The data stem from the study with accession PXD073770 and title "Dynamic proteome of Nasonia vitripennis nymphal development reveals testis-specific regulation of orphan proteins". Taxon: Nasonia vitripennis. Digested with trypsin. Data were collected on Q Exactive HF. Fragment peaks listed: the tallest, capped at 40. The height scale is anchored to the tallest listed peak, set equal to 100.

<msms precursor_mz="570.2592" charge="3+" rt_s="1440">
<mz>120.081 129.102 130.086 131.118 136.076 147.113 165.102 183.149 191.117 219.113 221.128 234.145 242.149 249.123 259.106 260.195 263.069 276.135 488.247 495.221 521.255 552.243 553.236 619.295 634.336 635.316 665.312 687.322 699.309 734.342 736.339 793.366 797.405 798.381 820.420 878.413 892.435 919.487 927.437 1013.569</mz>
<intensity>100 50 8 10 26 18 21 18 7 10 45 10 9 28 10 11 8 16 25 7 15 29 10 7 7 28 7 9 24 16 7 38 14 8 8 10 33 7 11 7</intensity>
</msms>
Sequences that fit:
#1 FQNKYNSQFGGSGM[+15.9949]K	90%
Elemental formula: C74H109N21O24S
Calculated mass: 1707.7675 Da
Mass error: -6.9 ppm
Cleavages seen: 5 of 14
Observed mass: 1707.756 Da
Order taken from the database: F1-Q2, N3-Q8, G11-M14
Ion assignments:
147.113,y1 +K
495.221,y5
552.243,y6 +G
699.309,y7 +F
276.135,b2 +FQ
129.102,y1-H2O
130.086,y1-NH3
488.247,y6-CH4SO
635.316,y7-CH4SO
259.106,b2-NH3
120.081,imm. F
136.076,imm. Y